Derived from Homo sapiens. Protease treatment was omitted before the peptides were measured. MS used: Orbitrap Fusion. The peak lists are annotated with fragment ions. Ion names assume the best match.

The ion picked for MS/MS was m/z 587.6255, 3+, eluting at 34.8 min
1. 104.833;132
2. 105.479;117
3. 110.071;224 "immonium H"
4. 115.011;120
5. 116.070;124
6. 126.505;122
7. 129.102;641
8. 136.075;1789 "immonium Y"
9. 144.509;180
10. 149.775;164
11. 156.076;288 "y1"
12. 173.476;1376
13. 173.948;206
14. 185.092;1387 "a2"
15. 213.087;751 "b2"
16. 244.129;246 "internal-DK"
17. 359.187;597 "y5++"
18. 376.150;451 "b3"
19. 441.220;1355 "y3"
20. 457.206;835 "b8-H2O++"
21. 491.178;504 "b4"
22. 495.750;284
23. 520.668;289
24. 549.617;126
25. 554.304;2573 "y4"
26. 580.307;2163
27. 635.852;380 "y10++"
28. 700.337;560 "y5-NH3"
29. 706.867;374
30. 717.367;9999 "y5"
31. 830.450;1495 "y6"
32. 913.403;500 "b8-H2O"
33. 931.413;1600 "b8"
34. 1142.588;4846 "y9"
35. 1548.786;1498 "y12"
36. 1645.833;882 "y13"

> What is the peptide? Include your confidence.
1. DPYDKPNTIYIERH: 0.99

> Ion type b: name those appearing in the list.
b2, b3, b4 and b8.

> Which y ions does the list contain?
y1, y3, y4, y5, y6, y9, y10, y12 and y13.

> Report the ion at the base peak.
For m/z 717.367, the assignment is y5: the last 5 residues (YIERH), charge 1+.